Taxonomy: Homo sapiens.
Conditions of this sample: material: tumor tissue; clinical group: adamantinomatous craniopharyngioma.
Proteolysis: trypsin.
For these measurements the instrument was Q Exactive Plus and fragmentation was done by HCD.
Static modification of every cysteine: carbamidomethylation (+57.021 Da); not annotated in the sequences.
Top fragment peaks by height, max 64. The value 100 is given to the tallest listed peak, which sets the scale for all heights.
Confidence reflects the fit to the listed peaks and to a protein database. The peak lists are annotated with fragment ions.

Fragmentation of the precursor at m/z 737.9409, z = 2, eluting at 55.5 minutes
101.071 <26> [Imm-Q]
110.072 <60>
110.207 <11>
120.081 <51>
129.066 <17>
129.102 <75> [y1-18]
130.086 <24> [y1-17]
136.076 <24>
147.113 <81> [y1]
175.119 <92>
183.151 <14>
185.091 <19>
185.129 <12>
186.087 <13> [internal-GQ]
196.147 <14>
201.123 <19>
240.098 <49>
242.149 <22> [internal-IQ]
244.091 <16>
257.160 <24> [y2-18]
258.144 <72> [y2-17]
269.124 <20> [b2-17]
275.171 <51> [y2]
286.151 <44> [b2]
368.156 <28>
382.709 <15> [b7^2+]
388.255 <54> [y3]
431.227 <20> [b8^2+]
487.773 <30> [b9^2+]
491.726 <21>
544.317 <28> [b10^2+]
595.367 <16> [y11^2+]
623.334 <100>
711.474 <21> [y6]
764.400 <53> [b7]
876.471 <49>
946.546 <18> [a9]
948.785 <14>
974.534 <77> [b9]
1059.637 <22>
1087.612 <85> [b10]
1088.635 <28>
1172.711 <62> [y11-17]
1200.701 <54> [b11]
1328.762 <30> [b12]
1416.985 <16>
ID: ERPPGQVPLIIQK
Chance of being right: 99%
Mods: none
Error: +0.3 ppm
Share of listed intensity explained: 60%
Bond coverage: 7 of 12
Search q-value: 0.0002
Source protein: Rho GTPase-activating protein SYDE1 (SYDE1, Q6ZW31)
Protein positions: 407-419
Taxon: Homo sapiens
Residues whose order the peaks leave open: E1-R2, P3-V7